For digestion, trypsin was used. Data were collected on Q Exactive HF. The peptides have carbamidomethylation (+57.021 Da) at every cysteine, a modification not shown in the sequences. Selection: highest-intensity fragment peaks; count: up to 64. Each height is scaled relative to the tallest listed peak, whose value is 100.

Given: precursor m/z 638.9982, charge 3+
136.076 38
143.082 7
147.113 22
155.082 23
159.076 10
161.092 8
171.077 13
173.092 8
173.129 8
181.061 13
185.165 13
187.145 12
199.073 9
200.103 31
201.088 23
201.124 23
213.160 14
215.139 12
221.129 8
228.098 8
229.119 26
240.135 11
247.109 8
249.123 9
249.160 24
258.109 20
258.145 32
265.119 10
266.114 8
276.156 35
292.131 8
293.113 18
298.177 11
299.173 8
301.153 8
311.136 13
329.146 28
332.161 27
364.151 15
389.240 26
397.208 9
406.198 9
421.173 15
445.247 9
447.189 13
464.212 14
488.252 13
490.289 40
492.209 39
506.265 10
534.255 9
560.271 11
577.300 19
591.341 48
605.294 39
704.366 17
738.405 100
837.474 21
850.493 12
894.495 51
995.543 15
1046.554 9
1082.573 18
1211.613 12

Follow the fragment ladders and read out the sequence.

The precursor at m/z 638.9982, charge 3+, has a neutral mass of 1913.973 Da.

From the C-terminus, the y series, with water plus one proton (19.018) as its origin:
y1 147.113: +128.095 = K
y2 276.156: +129.043 = E
y3 389.240: +113.084 = L/I
y4 490.289: +101.049 = T
y5 591.341: +101.052 = T
y6 738.405: +147.064 = F
y7 837.474: +99.069 = V
y8 894.495: +57.021 = G
y9 995.543: +101.048 = T
y10 1082.573: +87.030 = S
y11 1211.613: +129.040 = E
Step from the final y ion to the whole peptide (MH+): 703.37 = residues not identified by this step

Reading the b ions from the N-terminus, with a proton (1.007) as the start:
b? 200.103: +199.096 = perhaps A + Q (order unknown)
b? 329.146: +129.043 = E
b? 492.209: +163.063 = Y
b? 605.294: +113.085 = L/I
b? 704.366: +99.072 = V

These singly charged ions give only part of the sequence: (199.096 Da)EYLVESTGVFTTLEK. Each L may be isoleucine.

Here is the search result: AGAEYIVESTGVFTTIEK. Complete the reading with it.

199.096 Da is AGA, whose residues add up to 199.096.
The whole peptide comes to 1913.962 Da, against 1913.973 measured.

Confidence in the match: near certain, 99%
Fragment assignments:
- 136.076: immonium Y
- 147.113: y1
- 159.076: int. TG
- 173.092: int. AE-CO
- 185.165: int. IV-CO
- 187.145: int. TI-CO
- 200.103: b3
- 201.088: int. AE
- 201.124: int. VE-CO
- 213.160: int. IV
- 215.139: int. TI
- 221.129: int. FT-CO
- 229.119: int. VE
- 249.123: int. FT
- 258.109: int. GAE
- 258.145: y2-H2O
- 265.119: int. EY-CO
- 276.156: y2
- 293.113: int. EY
- 301.153: a4
- 311.136: b4-H2O
- 329.146: b4
- 364.151: int. AEY
- 389.240: y3
- 406.198: int. EYI
- 421.173: int. GAEY
- 464.212: a5
- 490.289: y4
- 492.209: b5
- 577.300: a6
- 591.341: y5
- 605.294: b6
- 704.366: b7
- 738.405: y6
- 837.474: y7
- 894.495: y8
- 995.543: y9
- 1082.573: y10
- 1211.613: y11